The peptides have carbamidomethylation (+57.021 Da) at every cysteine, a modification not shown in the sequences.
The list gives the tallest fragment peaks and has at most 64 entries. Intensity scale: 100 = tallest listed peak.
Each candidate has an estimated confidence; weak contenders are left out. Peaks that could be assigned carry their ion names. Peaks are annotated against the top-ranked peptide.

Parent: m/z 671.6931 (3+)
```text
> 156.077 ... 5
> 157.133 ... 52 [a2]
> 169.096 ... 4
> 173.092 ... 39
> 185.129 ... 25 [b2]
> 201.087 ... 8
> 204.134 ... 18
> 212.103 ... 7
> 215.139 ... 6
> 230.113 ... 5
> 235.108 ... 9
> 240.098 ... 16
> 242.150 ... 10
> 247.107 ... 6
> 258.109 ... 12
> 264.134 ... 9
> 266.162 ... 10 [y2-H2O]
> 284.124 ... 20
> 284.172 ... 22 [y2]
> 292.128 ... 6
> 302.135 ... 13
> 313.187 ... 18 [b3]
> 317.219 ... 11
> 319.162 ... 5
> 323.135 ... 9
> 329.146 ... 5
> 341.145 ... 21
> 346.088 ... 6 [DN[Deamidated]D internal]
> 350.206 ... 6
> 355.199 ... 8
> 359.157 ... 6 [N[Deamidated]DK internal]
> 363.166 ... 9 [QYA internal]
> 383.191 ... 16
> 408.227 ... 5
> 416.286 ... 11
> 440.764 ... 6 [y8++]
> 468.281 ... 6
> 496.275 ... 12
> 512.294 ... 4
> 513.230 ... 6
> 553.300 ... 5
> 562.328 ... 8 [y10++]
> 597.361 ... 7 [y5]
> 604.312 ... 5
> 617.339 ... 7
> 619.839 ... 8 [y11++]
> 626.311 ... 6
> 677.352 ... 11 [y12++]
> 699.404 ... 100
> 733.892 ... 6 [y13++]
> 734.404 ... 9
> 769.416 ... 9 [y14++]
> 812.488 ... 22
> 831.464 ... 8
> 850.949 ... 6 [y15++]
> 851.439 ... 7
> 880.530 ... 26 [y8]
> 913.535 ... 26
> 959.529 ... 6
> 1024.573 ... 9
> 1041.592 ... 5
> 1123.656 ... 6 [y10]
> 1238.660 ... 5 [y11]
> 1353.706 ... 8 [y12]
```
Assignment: ALQYAIDN[Deamidated]DKPSVTLVHK
Match probability: 99%
PTMs: deamidation on N8 | Elemental formula: C90H145N23O29 | Theoretical neutral mass: 2012.0579 Da | Precursor mass error: -0.2 ppm | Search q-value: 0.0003 | Organism: Cupriavidus metallidurans | Precursor neutral mass: 2012.057 Da | Order not fixed by the main ion series: A1-L2, D9-K10, P11-V13, T14-V16, H17-K18

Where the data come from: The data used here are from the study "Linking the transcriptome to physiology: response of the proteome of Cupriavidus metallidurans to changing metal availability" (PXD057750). Sample origin: Cupriavidus metallidurans CH34. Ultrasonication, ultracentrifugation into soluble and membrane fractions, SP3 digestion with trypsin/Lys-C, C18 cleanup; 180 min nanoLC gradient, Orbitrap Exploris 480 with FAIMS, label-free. Sample conditions: medium: Tris-buffered mineral salt medium with sodium gluconate. Proteins were subjected to digestion with trypsin. These are HCD spectra acquired on Orbitrap Exploris 480.